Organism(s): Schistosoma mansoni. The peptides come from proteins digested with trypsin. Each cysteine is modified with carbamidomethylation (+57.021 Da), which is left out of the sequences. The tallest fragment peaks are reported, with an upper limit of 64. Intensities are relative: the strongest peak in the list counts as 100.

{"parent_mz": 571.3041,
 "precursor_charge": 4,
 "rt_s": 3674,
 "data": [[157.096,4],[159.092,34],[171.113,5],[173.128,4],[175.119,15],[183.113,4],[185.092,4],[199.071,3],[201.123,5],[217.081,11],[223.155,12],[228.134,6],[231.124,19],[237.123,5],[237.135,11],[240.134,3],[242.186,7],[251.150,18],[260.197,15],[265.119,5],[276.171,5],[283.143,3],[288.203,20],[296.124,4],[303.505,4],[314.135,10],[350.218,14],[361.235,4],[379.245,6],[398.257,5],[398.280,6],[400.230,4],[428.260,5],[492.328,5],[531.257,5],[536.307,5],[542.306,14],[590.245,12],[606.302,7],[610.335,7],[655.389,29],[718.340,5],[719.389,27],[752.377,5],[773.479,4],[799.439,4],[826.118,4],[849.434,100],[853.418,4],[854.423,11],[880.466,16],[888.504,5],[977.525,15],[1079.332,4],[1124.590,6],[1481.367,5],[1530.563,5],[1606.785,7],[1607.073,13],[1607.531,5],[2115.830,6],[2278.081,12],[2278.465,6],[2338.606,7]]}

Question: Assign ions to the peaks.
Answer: 260.197 -> y2; 536.307 -> y4; 752.377 -> y6; 849.434 -> y7; 977.525 -> y8; 1124.590 -> y9; 242.186 -> b2; 379.245 -> b3; 492.328 -> b4; 361.235 -> b3-H2O; 296.124 -> internal PSE-H2O; 314.135 -> internal PSE; 590.245 -> internal PSEFE; 159.092 -> Imm-W

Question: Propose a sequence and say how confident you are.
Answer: {"LKHIWTDTYFKPSEFEIK": "99%"}
Probable second peptide in the scan: VHLPYVNGILNLM[Oxidation]GR (3+, m/z 571.32): 175.119 -> y1; 237.135 -> b2; 350.218 -> b3; 606.302 -> y5; 610.335 -> b5; 719.389 -> y6; 880.466 -> b8